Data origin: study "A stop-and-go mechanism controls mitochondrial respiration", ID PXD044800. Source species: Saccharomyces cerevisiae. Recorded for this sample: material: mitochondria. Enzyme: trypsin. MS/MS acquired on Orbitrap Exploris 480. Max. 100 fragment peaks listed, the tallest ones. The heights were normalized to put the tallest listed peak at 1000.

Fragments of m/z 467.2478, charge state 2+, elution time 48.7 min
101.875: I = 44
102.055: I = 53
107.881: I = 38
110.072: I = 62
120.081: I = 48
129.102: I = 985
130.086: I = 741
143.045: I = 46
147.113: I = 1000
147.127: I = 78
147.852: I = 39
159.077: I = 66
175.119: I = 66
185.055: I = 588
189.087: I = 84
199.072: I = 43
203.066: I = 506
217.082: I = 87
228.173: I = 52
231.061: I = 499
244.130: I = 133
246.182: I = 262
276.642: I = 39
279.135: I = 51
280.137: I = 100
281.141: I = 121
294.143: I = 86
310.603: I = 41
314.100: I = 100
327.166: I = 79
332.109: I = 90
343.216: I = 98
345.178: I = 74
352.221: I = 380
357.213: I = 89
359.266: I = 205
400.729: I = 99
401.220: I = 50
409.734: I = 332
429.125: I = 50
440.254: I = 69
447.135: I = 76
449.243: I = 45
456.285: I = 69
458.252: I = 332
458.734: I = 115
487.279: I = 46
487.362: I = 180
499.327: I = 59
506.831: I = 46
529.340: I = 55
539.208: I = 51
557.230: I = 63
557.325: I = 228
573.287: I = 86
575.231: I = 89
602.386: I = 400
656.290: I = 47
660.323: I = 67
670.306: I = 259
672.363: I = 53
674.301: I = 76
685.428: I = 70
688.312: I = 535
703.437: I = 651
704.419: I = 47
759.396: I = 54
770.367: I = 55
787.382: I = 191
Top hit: DDTDKLVK
Match probability: 0.99
Mods: none | Calculated monoisotopic mass: 932.4815 Da | Mass error: -0.5 ppm | Bonds covered: 7 of 7 | Observed mass: 932.481 Da | Peptide ends: one end was not made by the enzyme
Interpreted peaks: 147.113 = y1, 129.102 = y1-H2O, 130.086 = y1-NH3, 703.437 = y6, 688.312 = b6, 203.066 = a2, 231.061 = b2, 602.386 = y5, 352.221 = y6^2+, 409.734 = y7^2+, 246.182 = y2, 670.306 = b6-H2O, 359.266 = y3, 787.382 = b7, 487.362 = y4, 244.130 = int(DK), 458.734 = precursor-NH3^2+, 314.100 = b3-H2O, 400.729 = y7-H2O^2+, 343.216 = y6-H2O^2+, 332.109 = b3, 575.231 = b5, 357.213 = int(DKL), 217.082 = int(DT), 189.087 = int(DT-CO), 327.166 = int(TDK-H2O), 447.135 = b4, 345.178 = int(TDK), 685.428 = y6-H2O, 456.285 = int(DKLV), 660.323 = a6, 228.173 = y2-H2O, 429.125 = b4-H2O, 401.220 = y7-NH3^2+, 199.072 = int(DT-H2O)